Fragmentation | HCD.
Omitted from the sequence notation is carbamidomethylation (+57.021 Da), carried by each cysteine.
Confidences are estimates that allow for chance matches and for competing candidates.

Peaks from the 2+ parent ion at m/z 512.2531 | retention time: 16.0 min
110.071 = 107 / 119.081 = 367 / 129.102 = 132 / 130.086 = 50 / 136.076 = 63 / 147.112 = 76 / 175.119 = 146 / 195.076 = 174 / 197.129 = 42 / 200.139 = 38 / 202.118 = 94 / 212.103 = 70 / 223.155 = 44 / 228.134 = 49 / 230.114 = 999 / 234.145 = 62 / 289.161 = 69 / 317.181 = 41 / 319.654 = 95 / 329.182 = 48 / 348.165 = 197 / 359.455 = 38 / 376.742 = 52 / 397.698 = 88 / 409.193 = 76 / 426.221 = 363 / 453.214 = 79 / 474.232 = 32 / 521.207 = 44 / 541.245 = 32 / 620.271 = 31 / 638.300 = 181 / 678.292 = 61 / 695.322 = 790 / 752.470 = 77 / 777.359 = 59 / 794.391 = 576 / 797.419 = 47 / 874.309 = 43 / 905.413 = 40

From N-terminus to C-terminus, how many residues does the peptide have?
Residue count: 9.

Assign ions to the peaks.
230.114 -> b2+, 695.322 -> y6+, 794.391 -> y7+, 426.221 -> y3+, 348.165 -> y6++, 638.300 -> y5+, 175.119 -> y1+, 110.071 -> imm. H, 319.654 -> y5++, 202.118 -> a2+, 397.698 -> y7++, 453.214 -> y8-NH3++, 409.193 -> y3-NH3+, 212.103 -> b2-H2O+, 289.161 -> y2+, 678.292 -> y6-NH3+, 777.359 -> y7-NH3+, 228.134 -> internal QV, 329.182 -> b3+, 200.139 -> internal QV-CO, 541.245 -> y4+

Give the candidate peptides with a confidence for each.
{"TQVGPDHNR": "99%"}

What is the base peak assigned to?
m/z 230.114 = b2+; the first 2 residues (TQ), charge 1+.

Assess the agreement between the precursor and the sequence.
We calculate m/z 512.2520, so the error is +2.2 ppm.